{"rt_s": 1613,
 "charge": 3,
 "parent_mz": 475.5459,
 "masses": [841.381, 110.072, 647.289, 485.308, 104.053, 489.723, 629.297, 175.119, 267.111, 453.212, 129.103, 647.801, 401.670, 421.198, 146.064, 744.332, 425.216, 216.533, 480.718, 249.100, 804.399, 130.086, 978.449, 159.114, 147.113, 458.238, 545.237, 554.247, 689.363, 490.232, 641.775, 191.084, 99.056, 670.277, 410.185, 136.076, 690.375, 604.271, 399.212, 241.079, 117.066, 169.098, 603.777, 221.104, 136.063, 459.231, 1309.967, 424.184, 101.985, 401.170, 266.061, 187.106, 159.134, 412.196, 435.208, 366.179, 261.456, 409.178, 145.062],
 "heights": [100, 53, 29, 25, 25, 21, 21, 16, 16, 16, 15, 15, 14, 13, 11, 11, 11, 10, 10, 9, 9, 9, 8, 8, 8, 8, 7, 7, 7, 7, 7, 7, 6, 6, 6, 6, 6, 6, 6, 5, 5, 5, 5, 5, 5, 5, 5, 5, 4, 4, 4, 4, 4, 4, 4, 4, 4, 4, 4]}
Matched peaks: y1 +R 175.119 | y3 +HS 399.212 | y5 +TE 629.297 | y6 +D 744.332 | y7 +P 841.381 | y7(2+) 421.198 | y8 +H 978.449 | y8(2+) 489.723 | y9(2+) +E 554.247 | y10(2+) +V 603.777 | y11(2+) +S 647.289 | y7-H2O(2+) 412.196 | y8-H2O(2+) 480.718 | y9-H2O(2+) 545.237 | a2 191.084 | int(EH-H2O) 249.100 | int(EH) 267.111 | int(VEH) 366.179 | int(SVEH) 453.212 | M immonium 104.053 | H immonium 110.072
Match: MSVEHPDTEHSR
Est. probability: 0.99
Could also be: none
Precursor mass error: +0.6 ppm
Intensity explained: 58%
Protein's organism: Segatella baroniae

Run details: The sample material stems from Segatella baroniae B14. The sample: strain: B14; material: cells; medium: M2-B. The proteins had been digested by trypsin. Run on Q Exactive HF, fragmented with HCD.